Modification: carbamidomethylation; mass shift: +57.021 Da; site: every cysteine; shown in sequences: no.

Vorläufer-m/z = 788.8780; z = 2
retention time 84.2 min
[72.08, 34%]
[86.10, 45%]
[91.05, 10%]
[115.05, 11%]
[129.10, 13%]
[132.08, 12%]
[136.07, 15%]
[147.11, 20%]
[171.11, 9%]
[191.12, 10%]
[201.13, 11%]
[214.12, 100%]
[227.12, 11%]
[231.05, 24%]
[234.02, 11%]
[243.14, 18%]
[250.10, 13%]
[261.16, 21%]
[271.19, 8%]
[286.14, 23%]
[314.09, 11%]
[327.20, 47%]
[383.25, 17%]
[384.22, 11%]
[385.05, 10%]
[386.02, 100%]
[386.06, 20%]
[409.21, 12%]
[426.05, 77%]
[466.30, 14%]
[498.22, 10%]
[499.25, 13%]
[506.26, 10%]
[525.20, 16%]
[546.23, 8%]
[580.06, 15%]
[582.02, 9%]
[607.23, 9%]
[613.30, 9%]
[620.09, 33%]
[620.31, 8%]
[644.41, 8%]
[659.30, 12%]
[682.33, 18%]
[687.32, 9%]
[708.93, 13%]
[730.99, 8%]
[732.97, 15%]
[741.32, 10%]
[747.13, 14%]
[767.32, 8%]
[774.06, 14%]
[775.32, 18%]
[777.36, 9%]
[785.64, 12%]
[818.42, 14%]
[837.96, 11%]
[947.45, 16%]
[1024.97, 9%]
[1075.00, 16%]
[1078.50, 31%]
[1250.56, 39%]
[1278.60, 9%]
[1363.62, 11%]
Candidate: [Carbamyl]-AVLGDMELDDTLNK
Assignment confidence: strong, 90%
Chemical formula: C65H109N17O26S
Calculated mass: 1575.7450 Da
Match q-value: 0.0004
Source protein: Phosphoesterase (hflC, I3R2N0)
Position in protein: 130-143
Taxon: Haloferax mediterranei
Observed mass: 1575.741 Da
Peak identities: 214.12 [b2], 327.20 [b3], 86.10 [immonium L/I], 1250.56 [y11], 72.08 [immonium V], 1078.50 [y9], 286.14 [int LGD], 261.16 [y2], 147.11 [y1], 682.33 [y12++], 947.45 [y8], 818.42 [y7], 499.25 [b5], 1363.62 [y12], 115.05 [b1], 384.22 [b4], 741.32 [b7-H2O], 687.32 [y6-H2O]

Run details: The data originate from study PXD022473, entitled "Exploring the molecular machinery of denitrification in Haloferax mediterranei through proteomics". This one is from Haloferax mediterranei ATCC 33500. Recorded for this sample: strain: R-4 (ATCC 33500); material: membrane fraction (detergent micelles); genotype: wild type; treatment: anaerobic with 50 mM nitrate (denitrifying); time: 6 days anaerobic incubation; medium: 20% salt water with 0.5% yeast extract; extract: Triton X-100 solubilised membrane proteins; method: reversed-phase peptide LC, positive ESI QTOF, Auto MS/MS. Peptides were generated by digestion with trypsin. Dissociation method: CID.